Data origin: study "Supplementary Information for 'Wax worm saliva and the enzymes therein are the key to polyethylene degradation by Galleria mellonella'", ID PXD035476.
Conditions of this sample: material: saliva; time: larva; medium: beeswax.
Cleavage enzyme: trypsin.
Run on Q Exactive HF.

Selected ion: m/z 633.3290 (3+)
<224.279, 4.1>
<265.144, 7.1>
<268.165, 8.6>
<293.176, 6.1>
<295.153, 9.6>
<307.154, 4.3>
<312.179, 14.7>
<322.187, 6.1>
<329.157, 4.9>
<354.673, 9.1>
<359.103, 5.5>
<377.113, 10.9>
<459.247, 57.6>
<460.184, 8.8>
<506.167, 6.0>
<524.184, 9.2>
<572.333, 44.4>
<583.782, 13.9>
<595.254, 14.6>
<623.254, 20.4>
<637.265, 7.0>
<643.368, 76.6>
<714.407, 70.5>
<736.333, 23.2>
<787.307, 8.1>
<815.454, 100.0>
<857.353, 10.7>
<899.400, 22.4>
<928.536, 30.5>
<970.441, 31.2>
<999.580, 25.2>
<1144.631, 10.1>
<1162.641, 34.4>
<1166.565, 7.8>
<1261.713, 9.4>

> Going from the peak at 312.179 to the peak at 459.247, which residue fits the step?
The residue mass of phenylalanine (F) is 147.068, which matches the gap of 147.068.

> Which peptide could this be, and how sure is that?
IN[Deamidated]GGM[Oxidation]FVYALTAAIFHR
Confidence: probable
Other contenders: n/a

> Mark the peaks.
| m/z | ion |
|---|---|
| 312.179 | y2 |
| 459.247 | y3 |
| 572.333 | y4 |
| 643.368 | y5 |
| 322.187 | y5++ |
| 714.407 | y6 |
| 815.454 | y7 |
| 928.536 | y8 |
| 999.580 | y9 |
| 1162.641 | y10 |
| 1261.713 | y11 |
| 637.265 | b6 |
| 736.333 | b7 |
| 899.400 | b8 |
| 970.441 | b9 |
| 295.153 | y2-NH3 |
| 1144.631 | y10-H2O |
| 1166.565 | b11-H2O |
| 377.113 | internal N[Deamidated]GGM[Oxidation] |

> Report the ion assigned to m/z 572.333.
m/z 572.333 = y4; the last 4 residues (IFHR), charge 1+.